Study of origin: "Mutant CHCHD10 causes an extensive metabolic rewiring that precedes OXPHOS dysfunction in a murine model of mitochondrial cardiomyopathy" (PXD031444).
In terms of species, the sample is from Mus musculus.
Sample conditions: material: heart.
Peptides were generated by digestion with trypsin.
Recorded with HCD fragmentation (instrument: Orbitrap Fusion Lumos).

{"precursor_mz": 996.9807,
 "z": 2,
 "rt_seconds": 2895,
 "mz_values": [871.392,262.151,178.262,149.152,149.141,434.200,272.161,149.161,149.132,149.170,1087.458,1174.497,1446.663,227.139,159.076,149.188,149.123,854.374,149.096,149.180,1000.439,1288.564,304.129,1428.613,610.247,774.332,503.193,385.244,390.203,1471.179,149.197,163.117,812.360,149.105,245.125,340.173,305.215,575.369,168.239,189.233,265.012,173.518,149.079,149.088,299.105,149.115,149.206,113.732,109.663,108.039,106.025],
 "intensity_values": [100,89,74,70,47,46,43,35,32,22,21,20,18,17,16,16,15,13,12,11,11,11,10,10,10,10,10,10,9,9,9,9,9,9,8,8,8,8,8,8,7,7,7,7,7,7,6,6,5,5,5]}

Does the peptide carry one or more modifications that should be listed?
No, nothing to report.

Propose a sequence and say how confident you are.
SALLYGTLSSEPPQDGDSR 99%

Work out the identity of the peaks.
159.08 (b2+) | 245.13 (y2-NH3+) | 262.15 (y2+) | 272.16 (b3+) | 385.24 (b4+) | 434.20 (y4+) | 610.25 (int PPQDGD) | 774.33 (y7+) | 854.37 (y8-NH3+) | 871.39 (y8+) | 1000.44 (y9+) | 1087.46 (y10+) | 1174.50 (y11+) | 1428.61 (y14-NH3+)